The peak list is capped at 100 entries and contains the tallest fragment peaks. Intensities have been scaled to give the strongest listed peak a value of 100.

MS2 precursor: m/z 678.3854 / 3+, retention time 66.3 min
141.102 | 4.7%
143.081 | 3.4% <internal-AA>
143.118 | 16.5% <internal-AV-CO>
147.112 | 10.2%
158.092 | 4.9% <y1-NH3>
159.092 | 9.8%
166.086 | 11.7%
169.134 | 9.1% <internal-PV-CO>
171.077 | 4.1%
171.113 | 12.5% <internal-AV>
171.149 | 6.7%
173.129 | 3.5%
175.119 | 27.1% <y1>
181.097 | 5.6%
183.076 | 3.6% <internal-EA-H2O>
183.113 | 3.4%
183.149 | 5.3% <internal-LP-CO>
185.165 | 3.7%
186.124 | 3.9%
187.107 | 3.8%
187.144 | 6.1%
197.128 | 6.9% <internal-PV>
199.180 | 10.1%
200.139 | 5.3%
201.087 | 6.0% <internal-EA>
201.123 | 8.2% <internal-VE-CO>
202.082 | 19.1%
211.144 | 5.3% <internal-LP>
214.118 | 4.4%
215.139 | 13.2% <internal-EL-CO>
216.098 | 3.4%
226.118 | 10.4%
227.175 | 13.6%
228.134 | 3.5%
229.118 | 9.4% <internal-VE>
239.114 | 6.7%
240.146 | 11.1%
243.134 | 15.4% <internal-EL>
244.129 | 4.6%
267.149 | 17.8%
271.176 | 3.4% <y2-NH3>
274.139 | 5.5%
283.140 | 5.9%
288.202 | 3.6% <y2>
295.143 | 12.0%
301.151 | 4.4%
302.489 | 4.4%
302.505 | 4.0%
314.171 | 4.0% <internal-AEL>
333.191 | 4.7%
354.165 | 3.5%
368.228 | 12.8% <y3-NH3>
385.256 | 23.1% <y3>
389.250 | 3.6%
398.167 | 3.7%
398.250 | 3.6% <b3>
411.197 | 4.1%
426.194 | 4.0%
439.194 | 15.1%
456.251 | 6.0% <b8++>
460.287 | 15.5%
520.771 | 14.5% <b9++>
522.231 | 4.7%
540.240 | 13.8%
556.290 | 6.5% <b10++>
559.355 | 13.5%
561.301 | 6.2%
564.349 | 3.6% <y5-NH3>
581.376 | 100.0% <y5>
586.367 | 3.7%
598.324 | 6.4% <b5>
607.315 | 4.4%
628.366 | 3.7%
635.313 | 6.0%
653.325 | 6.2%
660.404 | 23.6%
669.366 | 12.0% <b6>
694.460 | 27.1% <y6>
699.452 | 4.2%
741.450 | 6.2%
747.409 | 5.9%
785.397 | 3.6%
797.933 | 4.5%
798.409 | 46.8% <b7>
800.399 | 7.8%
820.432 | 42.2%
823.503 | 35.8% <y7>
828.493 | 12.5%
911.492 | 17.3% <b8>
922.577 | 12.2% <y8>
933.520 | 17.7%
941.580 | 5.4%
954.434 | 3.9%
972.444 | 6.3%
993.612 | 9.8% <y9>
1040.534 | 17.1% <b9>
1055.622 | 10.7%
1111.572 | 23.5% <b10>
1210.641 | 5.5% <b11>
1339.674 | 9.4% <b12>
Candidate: RLQEAAELEAVELPVPIR
Posterior probability: 0.99
PTMs: none
Elemental formula: C90H153N25O28
Calculated mass: 2032.1317 Da
Protein's organism: Homo sapiens
Peptide ends: one end was not made by the enzyme

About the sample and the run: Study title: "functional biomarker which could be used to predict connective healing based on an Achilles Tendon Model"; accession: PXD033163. The sample was taken from Homo sapiens. The sample: material: Achilles tendon biopsy; clinical group: acute Achilles tendon rupture; method: C18 nanoLC, Q Exactive HF, data-dependent HCD. Digestion: trypsin. Fragmentation was done with HCD.